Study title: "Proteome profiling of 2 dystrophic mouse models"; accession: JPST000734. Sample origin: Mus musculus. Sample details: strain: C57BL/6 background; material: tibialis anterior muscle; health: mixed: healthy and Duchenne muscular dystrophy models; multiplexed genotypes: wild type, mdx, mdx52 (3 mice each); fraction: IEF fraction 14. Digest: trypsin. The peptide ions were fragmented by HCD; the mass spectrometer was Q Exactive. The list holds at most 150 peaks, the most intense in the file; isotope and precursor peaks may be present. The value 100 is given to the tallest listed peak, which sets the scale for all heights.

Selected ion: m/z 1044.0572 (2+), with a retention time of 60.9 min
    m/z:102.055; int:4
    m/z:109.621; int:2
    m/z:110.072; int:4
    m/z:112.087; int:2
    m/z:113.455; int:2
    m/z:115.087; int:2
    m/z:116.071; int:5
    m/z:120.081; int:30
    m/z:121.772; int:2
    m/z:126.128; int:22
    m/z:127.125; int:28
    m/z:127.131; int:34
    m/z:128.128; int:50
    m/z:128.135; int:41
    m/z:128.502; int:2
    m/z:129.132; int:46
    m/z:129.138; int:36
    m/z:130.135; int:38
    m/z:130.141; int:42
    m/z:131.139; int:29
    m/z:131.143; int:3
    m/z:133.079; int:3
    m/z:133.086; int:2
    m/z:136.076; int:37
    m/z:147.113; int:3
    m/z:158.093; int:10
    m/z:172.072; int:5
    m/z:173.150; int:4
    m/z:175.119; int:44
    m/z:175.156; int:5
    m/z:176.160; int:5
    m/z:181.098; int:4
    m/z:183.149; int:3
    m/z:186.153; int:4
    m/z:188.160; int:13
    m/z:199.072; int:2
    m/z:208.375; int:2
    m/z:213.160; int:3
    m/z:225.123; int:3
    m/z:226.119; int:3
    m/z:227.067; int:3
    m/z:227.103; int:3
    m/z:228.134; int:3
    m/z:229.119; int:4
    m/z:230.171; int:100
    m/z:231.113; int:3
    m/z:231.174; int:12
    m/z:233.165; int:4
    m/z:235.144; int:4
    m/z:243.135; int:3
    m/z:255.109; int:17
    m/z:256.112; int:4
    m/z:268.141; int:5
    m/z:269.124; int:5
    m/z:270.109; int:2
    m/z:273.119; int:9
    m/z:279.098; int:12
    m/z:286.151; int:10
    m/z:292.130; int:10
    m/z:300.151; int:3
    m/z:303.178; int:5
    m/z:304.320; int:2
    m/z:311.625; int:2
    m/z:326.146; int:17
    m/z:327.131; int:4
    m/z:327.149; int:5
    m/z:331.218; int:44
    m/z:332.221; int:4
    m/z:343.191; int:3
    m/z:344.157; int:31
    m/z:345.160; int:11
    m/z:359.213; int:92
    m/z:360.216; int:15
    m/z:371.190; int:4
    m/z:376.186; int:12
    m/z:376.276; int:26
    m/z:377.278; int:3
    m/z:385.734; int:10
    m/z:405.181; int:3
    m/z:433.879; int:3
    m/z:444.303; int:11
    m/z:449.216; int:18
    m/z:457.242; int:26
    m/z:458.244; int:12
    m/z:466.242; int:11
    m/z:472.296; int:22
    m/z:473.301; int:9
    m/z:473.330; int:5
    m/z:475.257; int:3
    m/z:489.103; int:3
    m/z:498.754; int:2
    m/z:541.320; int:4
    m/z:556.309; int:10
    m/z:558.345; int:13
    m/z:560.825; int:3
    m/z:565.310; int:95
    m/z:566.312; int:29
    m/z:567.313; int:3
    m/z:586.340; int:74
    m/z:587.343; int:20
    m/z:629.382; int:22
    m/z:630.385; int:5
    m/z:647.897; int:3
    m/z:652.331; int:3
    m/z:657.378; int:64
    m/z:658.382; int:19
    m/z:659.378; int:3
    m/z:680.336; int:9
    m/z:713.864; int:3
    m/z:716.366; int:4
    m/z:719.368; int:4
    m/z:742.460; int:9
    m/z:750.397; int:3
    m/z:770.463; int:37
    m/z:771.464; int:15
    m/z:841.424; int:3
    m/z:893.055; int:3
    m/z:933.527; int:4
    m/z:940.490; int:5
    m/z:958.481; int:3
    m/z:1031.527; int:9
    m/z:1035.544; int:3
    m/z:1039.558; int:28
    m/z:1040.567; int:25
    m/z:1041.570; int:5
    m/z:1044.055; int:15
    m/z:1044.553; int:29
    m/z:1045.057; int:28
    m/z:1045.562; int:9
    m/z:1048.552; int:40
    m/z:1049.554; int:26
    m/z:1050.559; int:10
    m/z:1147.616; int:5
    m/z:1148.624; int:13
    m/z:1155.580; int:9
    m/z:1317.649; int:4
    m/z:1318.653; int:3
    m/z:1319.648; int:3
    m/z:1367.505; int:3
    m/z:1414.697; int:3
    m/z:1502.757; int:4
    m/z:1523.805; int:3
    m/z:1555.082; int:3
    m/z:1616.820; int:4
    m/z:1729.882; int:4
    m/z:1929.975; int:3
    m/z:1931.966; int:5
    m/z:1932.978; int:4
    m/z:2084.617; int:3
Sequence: [TMT6plex]-ELNALYDVFLDVYQR (confidence 99%)
Modifications: a TMT 6/10/11-plex tag on the N-terminus; Molecular formula: C94[13C]4H148N21[15N]O28; Bond coverage: 13 of 14; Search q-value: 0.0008; Taxon: Mus musculus; Measured neutral mass: 2086.100 Da; Order taken from the database: F9-L10
Peak assignments: Imm-E at 102.055, Imm-R-NH3 at 112.087, Imm-F at 120.081, tag reporter at 126.128, tag reporter at 127.125, tag reporter at 127.131, tag reporter at 128.128, tag reporter at 128.135, tag reporter at 129.132, tag reporter at 129.138, tag reporter at 130.135, tag reporter at 130.141, tag reporter at 131.139, tag reporter at 131.143, Imm-Y at 136.076, y1-NH3 at 158.093, y1 at 175.119, internal-LN at 228.134, internal-LD at 229.119, tag ion at 230.171, tag ion 13C at 231.174, internal-YD at 279.098, y2-NH3 at 286.151, internal-YQ at 292.130, y2 at 303.178, a1 at 331.218, a1 13C at 332.221, b1 at 359.213, b1 13C at 360.216, internal-FLD at 376.186, a2 at 444.303, y3-NH3 at 449.216, y3 at 466.242, b2 at 472.296, b2 13C at 473.301, internal-DVFL at 475.257, a3 at 558.345, y4 at 565.310, y4 13C at 566.312, y4 13C2 at 567.313, b3 at 586.340, b3 13C at 587.343, a4 at 629.382, a4 13C at 630.385, b4 at 657.378, b4 13C at 658.382, y5 at 680.336, b5 at 770.463, b5 13C at 771.464, b6 at 933.527, y7 at 940.490, b7-NH3 at 1031.527, parent-NH3++ at 1035.544, y8 at 1039.558, y8 13C at 1040.567, y8 13C2 at 1041.570, parent++ at 1044.055, parent++ 13C at 1044.553, parent++ 13C2 at 1045.057, parent++ 13C3 at 1045.562, b7 at 1048.552, b7 13C at 1049.554, b7 13C2 at 1050.559, b8 at 1147.616, y10 at 1317.649, y10 13C at 1318.653, y10 13C2 at 1319.648